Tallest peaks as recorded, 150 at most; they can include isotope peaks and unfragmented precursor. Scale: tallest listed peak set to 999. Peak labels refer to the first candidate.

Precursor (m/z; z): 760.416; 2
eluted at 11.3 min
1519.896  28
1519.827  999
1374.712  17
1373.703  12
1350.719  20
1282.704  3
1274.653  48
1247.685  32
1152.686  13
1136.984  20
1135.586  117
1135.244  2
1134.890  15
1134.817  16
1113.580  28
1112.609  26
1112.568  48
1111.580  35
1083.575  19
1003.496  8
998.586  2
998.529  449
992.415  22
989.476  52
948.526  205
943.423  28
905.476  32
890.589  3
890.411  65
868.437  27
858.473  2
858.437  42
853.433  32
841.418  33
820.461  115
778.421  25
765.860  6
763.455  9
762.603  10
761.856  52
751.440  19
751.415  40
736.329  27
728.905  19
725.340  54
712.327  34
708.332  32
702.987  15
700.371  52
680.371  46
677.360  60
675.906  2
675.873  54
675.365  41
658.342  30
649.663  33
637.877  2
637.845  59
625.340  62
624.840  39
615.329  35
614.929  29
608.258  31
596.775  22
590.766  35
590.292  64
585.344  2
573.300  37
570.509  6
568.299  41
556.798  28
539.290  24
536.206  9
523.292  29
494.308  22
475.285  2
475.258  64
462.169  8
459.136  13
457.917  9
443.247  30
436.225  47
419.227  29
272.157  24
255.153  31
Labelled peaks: y5 (700.371), y8 (998.529), y9 (1135.586), y9(2+) (568.299), y10(2+) (624.840), y11(2+) (675.365), b2 (272.157), b7 (820.461), b8 (948.526), b9 (1111.580), b10 (1274.653), b11 (1373.703), p-H2O(2+) (751.415), p (1519.827), b11 13C (1374.712)
Likeliest peptide: [Carbamidomethyl]-LTLHGLQQYYVK
Confidence in the match: probable, 85%
Could also be: another sequence or form [unlikely, 15%]
PTMs: carbamidomethylation on the N-terminus; Share of listed intensity explained: 54%; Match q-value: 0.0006; Observed mass: 1518.817 Da; Residues whose order the peaks leave open: G5-Q7

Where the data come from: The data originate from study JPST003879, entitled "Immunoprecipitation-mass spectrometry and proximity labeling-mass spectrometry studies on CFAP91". Sample: Mus musculus. Anti-FLAG immunoprecipitation of testis lysates, or biotin proximity labelling (250 µM biotin, 16 h) of cauda epididymal sperm followed by streptavidin pull-down; nanoLC C18 reversed-phase coupled to a timsTOF Pro, Mascot/SwissProt search, Scaffold quantification. Sample details: method: nanoLC-MS/MS, timsTOF Pro. Protease for the digest: trypsin.